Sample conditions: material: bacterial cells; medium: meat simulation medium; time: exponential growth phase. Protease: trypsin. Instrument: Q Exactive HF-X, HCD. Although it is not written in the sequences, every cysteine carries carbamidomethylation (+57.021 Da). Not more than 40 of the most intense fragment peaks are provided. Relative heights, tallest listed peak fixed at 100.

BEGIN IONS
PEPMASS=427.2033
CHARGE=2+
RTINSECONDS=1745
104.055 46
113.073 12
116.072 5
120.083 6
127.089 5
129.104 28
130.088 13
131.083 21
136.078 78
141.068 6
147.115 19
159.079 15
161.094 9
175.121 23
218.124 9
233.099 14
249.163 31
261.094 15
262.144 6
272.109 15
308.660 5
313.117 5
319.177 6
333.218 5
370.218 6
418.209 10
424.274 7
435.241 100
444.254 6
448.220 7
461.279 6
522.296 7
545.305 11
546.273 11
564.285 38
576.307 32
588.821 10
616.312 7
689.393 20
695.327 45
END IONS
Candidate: GTMEPYR
Confidence: 0.98
Other contenders: none in contention
Modifications: none
Elemental formula: C36H56N10O12S
Calculated monoisotopic mass: 852.3800 Da
Error: +14.1 ppm
Explained intensity: 59%
Cleavages seen: 4 of 6
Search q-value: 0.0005
Residues whose order the peaks leave open: G1-T2, P5-Y6
Fragment matches:
- imm M, 104.055
- a2, 131.083
- imm Y, 136.078
- b2-H2O, 141.068
- b2, 159.079
- y1, 175.121
- int(TM), 233.099
- int(ME), 261.094
- b3-H2O, 272.109
- y3, 435.241
- y4-H2O, 546.273
- y4, 564.285
- y5, 695.327